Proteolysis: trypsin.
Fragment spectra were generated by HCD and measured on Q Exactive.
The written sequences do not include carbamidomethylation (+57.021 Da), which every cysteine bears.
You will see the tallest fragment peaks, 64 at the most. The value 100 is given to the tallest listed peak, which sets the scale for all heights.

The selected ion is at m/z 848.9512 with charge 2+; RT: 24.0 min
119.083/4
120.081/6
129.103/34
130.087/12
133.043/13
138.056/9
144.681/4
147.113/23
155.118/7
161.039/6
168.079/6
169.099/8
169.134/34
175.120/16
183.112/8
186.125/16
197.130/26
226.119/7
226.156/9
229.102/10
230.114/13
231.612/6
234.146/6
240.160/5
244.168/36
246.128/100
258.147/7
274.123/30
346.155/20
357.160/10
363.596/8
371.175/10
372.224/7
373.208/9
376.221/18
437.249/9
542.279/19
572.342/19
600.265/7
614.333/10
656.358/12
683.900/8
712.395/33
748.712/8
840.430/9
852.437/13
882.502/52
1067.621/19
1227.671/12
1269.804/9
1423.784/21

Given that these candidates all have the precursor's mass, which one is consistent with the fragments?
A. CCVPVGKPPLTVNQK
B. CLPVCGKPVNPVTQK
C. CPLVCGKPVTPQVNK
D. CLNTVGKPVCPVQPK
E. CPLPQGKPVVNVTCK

CLPVCGKPVNPVTQK, candidate B.

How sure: confident
Marked peaks:
- a2, 246.128
- y8, 882.502
- y1-H2O, 129.103
- PV-CO internal, 169.134
- y13 2+, 712.395
- b2, 274.123
- PV internal, 197.130
- y1, 147.113
- y13, 1423.784
- CGK internal, 346.155
- y5, 572.342
- PVCGK internal, 542.279
- y10, 1067.621
- y3, 376.221
- GK internal, 186.125
- TQ internal, 230.114
- a1, 133.043
- y1-NH3, 130.087
- y11, 1227.671
- y11 2+, 614.333
- PVC internal, 357.160
- b3, 371.175
- precursor-NH3 2+, 840.430
- KP internal, 226.156
- y2-NH3, 258.147